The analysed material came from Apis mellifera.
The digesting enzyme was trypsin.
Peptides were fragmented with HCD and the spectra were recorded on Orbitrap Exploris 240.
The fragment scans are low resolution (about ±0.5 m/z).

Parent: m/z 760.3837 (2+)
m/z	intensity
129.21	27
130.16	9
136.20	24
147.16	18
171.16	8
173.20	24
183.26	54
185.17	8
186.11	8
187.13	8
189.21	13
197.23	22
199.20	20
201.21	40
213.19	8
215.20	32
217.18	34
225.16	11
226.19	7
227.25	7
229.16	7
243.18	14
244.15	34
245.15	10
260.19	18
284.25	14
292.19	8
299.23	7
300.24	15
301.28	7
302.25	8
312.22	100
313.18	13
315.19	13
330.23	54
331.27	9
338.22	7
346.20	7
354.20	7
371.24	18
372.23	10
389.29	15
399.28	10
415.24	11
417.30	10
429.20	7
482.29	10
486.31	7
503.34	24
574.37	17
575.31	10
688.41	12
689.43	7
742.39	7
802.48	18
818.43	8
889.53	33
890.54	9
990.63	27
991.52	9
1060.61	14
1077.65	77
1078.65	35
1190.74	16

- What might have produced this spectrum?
  ISEISTSNNANELK - very strong

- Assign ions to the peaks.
  129.21 y(1)-H2O, 147.16 y(1), 173.20 a(2), 183.26 b(2)-H2O, 201.21 b(2), 260.19 y(2), 302.25 a(3), 312.22 b(3)-H2O, 330.23 b(3), 371.24 y(3)-H2O, 389.29 y(3), 415.24 a(4), 486.31 y(4)-NH3, 503.34 y(4), 574.37 y(5), 688.41 y(6), 802.48 y(7), 889.53 y(8), 890.54 y(8) isotope, 990.63 y(9), 991.52 y(9) isotope, 1077.65 y(10), 1078.65 y(10) isotope, 1190.74 y(11)

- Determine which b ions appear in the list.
  b2 and b3.

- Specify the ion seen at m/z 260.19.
  m/z 260.19, ion y(2), the last 2 residues (LK), charge 1+.